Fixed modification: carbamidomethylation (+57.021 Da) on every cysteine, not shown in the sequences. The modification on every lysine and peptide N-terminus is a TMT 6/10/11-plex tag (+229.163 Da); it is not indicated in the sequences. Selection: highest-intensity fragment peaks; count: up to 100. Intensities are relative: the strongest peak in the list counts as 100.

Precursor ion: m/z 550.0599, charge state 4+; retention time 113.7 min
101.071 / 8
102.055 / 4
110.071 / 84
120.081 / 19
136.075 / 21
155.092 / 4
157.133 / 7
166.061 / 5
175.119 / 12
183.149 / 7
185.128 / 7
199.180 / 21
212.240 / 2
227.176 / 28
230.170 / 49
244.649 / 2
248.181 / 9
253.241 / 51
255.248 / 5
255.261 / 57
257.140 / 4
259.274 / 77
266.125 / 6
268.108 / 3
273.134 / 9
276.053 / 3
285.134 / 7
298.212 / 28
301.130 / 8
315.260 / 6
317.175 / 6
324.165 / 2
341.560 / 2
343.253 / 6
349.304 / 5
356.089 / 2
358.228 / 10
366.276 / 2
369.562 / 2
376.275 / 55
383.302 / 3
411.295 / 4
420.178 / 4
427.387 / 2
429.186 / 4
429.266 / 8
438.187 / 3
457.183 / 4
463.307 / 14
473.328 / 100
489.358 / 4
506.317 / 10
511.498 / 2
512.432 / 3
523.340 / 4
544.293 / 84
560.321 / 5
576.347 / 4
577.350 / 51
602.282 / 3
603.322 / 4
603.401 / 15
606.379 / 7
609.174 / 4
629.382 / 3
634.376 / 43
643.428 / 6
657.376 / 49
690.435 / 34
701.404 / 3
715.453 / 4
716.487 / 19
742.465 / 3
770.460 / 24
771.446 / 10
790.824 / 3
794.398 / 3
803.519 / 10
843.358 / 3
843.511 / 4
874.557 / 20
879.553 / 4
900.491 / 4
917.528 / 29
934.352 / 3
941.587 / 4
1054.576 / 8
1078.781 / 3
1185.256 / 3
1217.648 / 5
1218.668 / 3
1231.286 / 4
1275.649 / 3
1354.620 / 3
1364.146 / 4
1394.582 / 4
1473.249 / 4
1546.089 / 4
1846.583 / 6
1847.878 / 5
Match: QADIIFHYHQELPK - 0.99
PTMs: only the fixed ones; Formula: C97[13C]8H159N23[15N]2O26; Precursor mass error: +0.4 ppm; Explained intensity: 42%; Backbone bonds with an ion: 11 of 13; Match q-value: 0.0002; Organism: Mytilus galloprovincialis; Neutral mass: 2196.210 Da; Residues whose order the peaks leave open: H7-Y8, E11-L12
Ion assignments:
101.071	imm Q
102.055	imm E
110.071	imm H
120.081	imm F
136.075	imm Y
230.170	whole tag
358.228	b1
376.275	y1
429.186	YHQ internal
429.266	b2
438.187	HYH internal
473.328	y2
544.293	b3
629.382	a4
657.376	b4
715.453	y4
742.465	a5
770.460	b5
843.511	y5
917.528	b6
1217.648	b8

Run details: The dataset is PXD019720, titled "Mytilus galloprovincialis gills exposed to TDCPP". Sampled organism(s): Mytilus galloprovincialis. The sample: run type: fraction series; material: gills; mixed conditions: control, solvent control (acetone) and TDCPP 10 µg/L at 7 and 28 days; extract: high pH reversed-phase peptide fraction; fraction: fraction 7. Peptides were generated by digestion with trypsin. The peptides were measured on LTQ Orbitrap Elite.